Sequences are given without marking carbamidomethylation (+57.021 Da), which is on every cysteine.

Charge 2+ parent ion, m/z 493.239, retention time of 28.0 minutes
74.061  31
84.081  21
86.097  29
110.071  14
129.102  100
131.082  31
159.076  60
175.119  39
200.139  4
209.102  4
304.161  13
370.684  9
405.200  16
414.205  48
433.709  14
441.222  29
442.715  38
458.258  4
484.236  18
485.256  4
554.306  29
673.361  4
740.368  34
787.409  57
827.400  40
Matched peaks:
m/z 175.119: y1
m/z 304.161: y2
m/z 441.222: y3
m/z 554.306: y4
m/z 740.368: y6
m/z 370.684: y6^2+
m/z 827.400: y7
m/z 414.205: y7^2+
m/z 442.715: y8^2+
m/z 159.076: b2
m/z 405.200: y7-18^2+
m/z 433.709: y8-18^2+
m/z 74.061: a1
m/z 131.082: a2
m/z 484.236: parent-18^2+
m/z 86.097: immonium L/I
m/z 110.071: immonium H
Proposed peptide: TGSGELHER (99%)
Modifications: none
Formula: C39H64N14O16
Backbone bonds with an ion: 7 of 8
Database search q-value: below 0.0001
From protein: Crossover junction endodeoxyribonuclease RuvC (ruvC, Q88NJ2)
Residues: 36-44
Taxon: Pseudomonas putida
Observed mass: 984.463 Da
Residues the ladder does not order: G4-E5

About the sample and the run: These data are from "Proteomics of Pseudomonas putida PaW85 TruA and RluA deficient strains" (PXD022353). The specimen is from Pseudomonas putida KT2440. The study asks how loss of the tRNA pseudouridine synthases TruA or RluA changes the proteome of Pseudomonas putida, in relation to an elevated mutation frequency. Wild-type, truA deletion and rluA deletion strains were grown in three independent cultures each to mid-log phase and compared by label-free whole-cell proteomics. Experimental condition: strain: PaW85 (KT2440 isogenic); material: whole cells; genotype: wild type; medium: M9 glucose + casamino acids; time: mid-log phase. Proteolytic enzyme: trypsin. Tandem mass spectra were obtained on LTQ Orbitrap XL.